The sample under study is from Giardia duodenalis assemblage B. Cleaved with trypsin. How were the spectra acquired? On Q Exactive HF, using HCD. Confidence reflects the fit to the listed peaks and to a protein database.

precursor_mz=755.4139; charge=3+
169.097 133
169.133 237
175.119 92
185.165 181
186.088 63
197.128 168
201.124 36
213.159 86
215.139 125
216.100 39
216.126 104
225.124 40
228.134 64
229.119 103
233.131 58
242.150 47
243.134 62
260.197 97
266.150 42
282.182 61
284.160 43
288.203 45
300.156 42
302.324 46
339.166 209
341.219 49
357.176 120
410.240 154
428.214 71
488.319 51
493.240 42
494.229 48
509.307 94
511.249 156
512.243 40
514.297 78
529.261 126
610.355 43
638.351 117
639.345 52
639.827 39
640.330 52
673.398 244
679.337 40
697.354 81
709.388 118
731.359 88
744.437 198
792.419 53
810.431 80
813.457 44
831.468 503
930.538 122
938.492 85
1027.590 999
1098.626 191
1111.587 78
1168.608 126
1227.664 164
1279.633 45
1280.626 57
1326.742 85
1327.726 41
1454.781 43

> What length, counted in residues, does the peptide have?
Its length is 22 residues.

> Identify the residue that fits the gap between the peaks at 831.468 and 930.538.
Taking the difference yields 99.070, in agreement with valine (V), residue mass 99.068.

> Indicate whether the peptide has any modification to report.
None.

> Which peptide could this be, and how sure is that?
1. ELNATPAIQVEAPVSAGQTVLR (99%)

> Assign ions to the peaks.
175.119: y1
288.203: y2
488.319: y4
673.398: y6
744.437: y7
831.468: y8
930.538: y9
1027.590: y10
514.297: y10++
1098.626: y11
1227.664: y12
1326.742: y13
243.134: b2
357.176: b3
428.214: b4
529.261: b5
697.354: b7
810.431: b8
938.492: b9
813.457: y8-H2O
225.124: b2-H2O
339.166: b3-H2O
511.249: b5-H2O
679.337: b7-H2O
792.419: b8-H2O
215.139: a2
169.097: internal PA
169.133: internal PV-CO
185.165: internal VL-CO
186.088: internal NA
197.128: internal PV
201.124: internal TV
213.159: internal VL
216.100: internal SAG
228.134: internal LN
229.119: internal VE
242.150: internal IQ
266.150: internal PVS-H2O
282.182: internal PAI
284.160: internal PVS
300.156: internal VEA
341.219: internal IQV
410.240: internal PAIQ
509.307: internal PAIQV
638.351: internal PAIQVE

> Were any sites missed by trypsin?
No, none.

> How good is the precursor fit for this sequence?
The expected m/z is 755.4130, making the error +1.2 ppm.

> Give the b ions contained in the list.
b2, b3, b4, b5, b7, b8 and b9.

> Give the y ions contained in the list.
y1, y2, y4, y6, y7, y8, y9, y10, y11, y12 and y13.